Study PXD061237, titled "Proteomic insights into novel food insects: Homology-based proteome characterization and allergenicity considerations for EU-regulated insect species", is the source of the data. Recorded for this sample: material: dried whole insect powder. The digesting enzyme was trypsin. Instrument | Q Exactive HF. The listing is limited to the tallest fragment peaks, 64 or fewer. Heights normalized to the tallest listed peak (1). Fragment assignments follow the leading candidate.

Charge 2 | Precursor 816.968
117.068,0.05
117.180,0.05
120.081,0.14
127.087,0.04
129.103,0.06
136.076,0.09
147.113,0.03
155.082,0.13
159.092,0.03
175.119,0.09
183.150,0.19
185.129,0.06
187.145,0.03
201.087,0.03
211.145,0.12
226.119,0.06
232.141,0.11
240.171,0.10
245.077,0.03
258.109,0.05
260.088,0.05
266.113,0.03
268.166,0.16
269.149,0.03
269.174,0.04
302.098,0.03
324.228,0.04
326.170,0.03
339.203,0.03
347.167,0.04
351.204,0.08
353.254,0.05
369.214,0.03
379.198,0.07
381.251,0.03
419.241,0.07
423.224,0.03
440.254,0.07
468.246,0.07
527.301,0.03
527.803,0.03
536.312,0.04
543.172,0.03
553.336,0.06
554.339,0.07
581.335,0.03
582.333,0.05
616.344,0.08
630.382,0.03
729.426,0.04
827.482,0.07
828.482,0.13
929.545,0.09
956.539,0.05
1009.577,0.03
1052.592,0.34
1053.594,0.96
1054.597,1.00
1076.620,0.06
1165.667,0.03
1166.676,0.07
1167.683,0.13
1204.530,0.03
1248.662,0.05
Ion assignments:
175.12,y1 +R
419.24,y3 +PF
827.48,y7
1052.59,y10 +PGA
1165.67,y11 +L
201.09,b2 +AE
258.11,b3 +G
468.25,b5 +PI
581.34,b6 +L
440.25,a5
553.34,a6
120.08,imm F
Proposed peptides:
#1 AEGPILPGAPTPIPFR | probable, 90%
Share of listed intensity explained: 17%
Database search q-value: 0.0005
Residues the ladder does not order: A1-E2, P4-I5, P7-A9, P10-I13, P14-F15